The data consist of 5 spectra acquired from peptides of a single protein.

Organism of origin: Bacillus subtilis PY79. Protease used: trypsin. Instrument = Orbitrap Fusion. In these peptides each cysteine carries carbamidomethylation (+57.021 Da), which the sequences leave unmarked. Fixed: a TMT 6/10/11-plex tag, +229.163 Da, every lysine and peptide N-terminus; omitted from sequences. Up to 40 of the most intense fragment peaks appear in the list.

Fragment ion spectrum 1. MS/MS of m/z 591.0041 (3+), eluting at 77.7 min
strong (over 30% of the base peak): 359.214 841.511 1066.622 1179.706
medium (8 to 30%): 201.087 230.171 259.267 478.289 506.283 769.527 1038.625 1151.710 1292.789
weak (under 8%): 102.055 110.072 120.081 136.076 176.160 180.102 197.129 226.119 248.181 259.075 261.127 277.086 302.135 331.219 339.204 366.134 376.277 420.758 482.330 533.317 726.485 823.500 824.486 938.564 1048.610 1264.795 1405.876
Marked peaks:
- y3+, 366.134
- b4+, 726.485
- b5+, 841.511
- b6+, 938.564
- b7+, 1066.622
- b8+, 1179.706
- b9+, 1292.789
- b10+, 1405.876
- y2-H2O+, 201.087
- y3-CH4SO+, 302.135
- b2-NH3+, 482.330
- b5-H2O+, 823.500
- b5-NH3+, 824.486
- b7-H2O+, 1048.610
- a7+, 1038.625
- a8+, 1151.710
- a9+, 1264.795
- internal PQ, 226.119
- internal M[Oxidation]E-H2O, 259.075
- internal LM[Oxidation], 261.127
- internal M[Oxidation]E, 277.086
- internal PQL, 339.204
- imm E, 102.055
- tag ion, 230.171
What it could be:
1. RLLNDPQLILM[Oxidation]EA (99%)

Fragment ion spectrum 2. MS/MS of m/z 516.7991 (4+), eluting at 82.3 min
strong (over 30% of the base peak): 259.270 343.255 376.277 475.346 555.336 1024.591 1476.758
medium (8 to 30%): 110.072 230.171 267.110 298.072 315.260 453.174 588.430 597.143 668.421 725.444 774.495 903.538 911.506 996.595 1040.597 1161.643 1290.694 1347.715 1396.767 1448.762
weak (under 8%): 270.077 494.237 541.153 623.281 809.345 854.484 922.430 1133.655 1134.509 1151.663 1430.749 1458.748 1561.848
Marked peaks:
- y1+, 376.277
- y2+, 475.346
- y3+, 588.430
- y5+, 774.495
- y6+, 903.538
- y7+, 1040.597
- y11+, 1396.767
- b1+, 343.255
- b3+, 555.336
- b4+, 668.421
- b5+, 725.444
- b6+, 854.484
- b7+, 911.506
- b8+, 1024.591
- b9+, 1161.643
- b10+, 1290.694
- b11+, 1347.715
- b12+, 1476.758
- b12-H2O+, 1458.748
- a1+, 315.260
- a8+, 996.595
- a9+, 1133.655
- a12+, 1448.762
- internal HE, 267.110
- internal HEGE, 453.174
- imm H, 110.072
- tag ion, 230.171
What it could be:
1. LPDIGEGIHEGEIVK (99%)

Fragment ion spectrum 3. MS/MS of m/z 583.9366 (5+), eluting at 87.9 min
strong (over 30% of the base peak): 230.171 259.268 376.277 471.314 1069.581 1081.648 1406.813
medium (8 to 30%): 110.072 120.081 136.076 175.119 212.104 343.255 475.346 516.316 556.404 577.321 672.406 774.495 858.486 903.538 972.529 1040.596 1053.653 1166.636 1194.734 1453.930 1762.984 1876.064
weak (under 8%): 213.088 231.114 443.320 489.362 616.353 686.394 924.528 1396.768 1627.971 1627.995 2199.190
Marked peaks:
- y1+, 376.277
- y2+, 475.346
- y5+, 774.495
- y6+, 903.538
- y7+, 1040.596
- y11+, 1396.768
- b3+, 577.321
- b5+, 1081.648
- b6+, 1194.734
- b8+, 1406.813
- b12+, 1762.984
- b13+, 1876.064
- b16+, 2199.190
- a5+, 1053.653
- internal PD, 213.088
- imm H, 110.072
- imm F, 120.081
- tag ion, 230.171
What it could be:
1. AFEFKLPDIGEGIHEGEIVK (99%)

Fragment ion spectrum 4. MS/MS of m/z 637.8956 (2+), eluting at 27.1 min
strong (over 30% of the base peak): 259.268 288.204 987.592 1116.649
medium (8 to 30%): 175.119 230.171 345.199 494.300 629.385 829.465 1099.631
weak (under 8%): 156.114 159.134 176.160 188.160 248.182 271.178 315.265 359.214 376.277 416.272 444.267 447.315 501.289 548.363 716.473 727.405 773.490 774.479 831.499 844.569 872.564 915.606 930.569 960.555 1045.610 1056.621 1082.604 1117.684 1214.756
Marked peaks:
- y1+, 175.119
- y2+, 288.204
- b1+, 359.214
- b2+, 716.473
- b3+, 773.490
- b4+, 872.564
- b5+, 987.592
- b5++, 494.300
- y2-NH3+, 271.178
- a4+, 844.569
- parent-NH3++, 629.385
- tag ion, 230.171
What it could be:
1. EKGVDIR (99%)

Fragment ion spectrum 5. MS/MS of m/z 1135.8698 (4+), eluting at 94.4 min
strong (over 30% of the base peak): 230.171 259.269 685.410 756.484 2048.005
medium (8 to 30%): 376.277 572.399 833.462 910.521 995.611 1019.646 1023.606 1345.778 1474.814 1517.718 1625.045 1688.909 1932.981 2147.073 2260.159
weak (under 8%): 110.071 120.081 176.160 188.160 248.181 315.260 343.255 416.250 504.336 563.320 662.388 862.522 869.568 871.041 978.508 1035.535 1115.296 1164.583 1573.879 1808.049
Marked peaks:
- y1+, 376.277
- y3+, 572.399
- y5+, 756.484
- y6+, 869.568
- y11+, 1625.045
- b1+, 416.250
- b2+, 563.320
- b3+, 662.388
- b4+, 1019.646
- b7+, 1345.778
- b8+, 1474.814
- b9+, 1573.879
- b10+, 1688.909
- b12+, 1932.981
- b13+, 2048.005
- b14+, 2147.073
- b15+, 2260.159
- imm F, 120.081
- tag ion, 230.171
What it could be:
1. WFVKPNDEVDEDDVLAEVQNDKAVVEIPSPVK (99%)

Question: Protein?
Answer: Dihydrolipoyllysine-residue acetyltransferase component of pyruvate dehydrogenase complex (pdhC, P21883).

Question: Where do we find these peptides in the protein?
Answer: AFEFKLPDIGEGIHEGEIVK (2-21), LPDIGEGIHEGEIVK (7-21), WFVKPNDEVDEDDVLAEVQNDKAVVEIPSPVK (22-53), EKGVDIR (152-158), RLLNDPQLILMEA (430-442).

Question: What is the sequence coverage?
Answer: Residue count: 72 covered of 442 total (16%).